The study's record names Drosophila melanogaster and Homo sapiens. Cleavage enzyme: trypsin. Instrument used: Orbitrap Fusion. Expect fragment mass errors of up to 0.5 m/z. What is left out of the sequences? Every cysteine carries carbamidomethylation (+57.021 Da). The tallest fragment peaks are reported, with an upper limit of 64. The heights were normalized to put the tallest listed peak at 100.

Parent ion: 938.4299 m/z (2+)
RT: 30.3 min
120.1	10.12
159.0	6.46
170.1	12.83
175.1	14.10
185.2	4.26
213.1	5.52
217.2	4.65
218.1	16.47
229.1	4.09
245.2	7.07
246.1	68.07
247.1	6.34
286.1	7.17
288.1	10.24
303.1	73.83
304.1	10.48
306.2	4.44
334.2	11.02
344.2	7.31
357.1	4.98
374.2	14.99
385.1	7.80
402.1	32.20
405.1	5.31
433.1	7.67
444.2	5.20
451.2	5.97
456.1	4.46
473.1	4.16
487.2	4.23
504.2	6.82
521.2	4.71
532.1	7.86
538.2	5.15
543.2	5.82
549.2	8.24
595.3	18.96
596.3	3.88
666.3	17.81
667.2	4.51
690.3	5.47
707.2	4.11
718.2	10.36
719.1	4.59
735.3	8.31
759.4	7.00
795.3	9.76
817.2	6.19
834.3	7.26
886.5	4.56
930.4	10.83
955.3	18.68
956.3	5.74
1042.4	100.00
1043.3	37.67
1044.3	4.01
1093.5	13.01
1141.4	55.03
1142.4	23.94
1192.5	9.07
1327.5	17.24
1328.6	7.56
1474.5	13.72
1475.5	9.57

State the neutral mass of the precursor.
The value is 1874.845 Da, the product of (m/z − 1.00728) and 2.

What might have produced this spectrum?
NMGVFWVSCEAGSYIR (very high, 99%)

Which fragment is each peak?
- y1 +R, 175.1
- y2 +I, 288.1
- y3 +Y, 451.2
- y4 +S, 538.2
- y5 +G, 595.3
- y6 +A, 666.3
- y7 +E, 795.3
- y8 +C, 955.3
- y9 +S, 1042.4
- y10 +V, 1141.4
- y11 +W, 1327.5
- y12 +F, 1474.5
- b2 +NM, 246.1
- b3 +G, 303.1
- b4 +V, 402.1
- b5 +F, 549.2
- b6 +W, 735.3
- b7 +V, 834.3
- y3-H2O, 433.1
- b2-NH3, 229.1
- b3-NH3, 286.1
- b4-NH3, 385.1
- b5-NH3, 532.1
- b6-NH3, 718.2
- b7-NH3, 817.2
- b10-H2O, 1192.5
- a2, 218.1
- a4, 374.2
- a6, 707.2
- parent-NH3^2+, 930.4
- imm(F), 120.1
- imm(W), 159.0
- y5 M+1, 596.3
- y6 M+1, 667.2
- b6-NH3 M+1, 719.1
- y8 M+1, 956.3
- y9 M+1, 1043.3
- y10 M+1, 1142.4
- y11 M+1, 1328.6
- y12 M+1, 1475.5

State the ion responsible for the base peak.
That's y9 at m/z 1042.4, in other words the last 9 residues (SCEAGSYIR), charge 1+.